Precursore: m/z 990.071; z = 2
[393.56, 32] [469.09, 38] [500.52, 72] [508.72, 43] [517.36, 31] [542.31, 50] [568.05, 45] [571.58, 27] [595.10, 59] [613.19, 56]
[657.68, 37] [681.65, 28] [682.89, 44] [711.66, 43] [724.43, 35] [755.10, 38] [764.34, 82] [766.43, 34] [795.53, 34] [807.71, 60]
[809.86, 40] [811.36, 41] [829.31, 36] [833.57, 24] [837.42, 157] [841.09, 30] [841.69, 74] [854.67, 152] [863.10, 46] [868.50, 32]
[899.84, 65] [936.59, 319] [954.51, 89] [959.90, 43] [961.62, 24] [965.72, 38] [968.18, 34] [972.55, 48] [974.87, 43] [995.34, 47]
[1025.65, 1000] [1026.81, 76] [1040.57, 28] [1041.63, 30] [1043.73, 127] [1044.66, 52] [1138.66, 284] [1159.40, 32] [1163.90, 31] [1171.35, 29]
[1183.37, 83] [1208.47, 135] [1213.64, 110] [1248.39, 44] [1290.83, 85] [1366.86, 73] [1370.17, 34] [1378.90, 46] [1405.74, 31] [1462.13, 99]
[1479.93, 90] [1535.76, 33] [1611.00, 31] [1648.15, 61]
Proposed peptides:
#1 VTAPMIDILPVGDAAAIIAK	90%
Share of listed intensity explained: 46%
Order not fixed by the main ion series: V1-A3, D7-I8, P10-A16, I17-K20
Fragment matches:
613.19  b6
841.69  b8
854.67  y17^2
936.59  b9-18
954.51  b9
1025.65  y11
1026.81  y11 M+1
1138.66  y12
1366.86  y14
1479.93  y15
1535.76  b16
1611.00  y16

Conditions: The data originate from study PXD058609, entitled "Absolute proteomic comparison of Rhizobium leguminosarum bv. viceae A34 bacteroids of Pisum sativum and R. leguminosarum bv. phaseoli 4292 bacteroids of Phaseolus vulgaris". Protein digestion was performed with trypsin. Run on LTQ Orbitrap, fragmented with CID. Fragment m/z values are accurate only to about 0.5.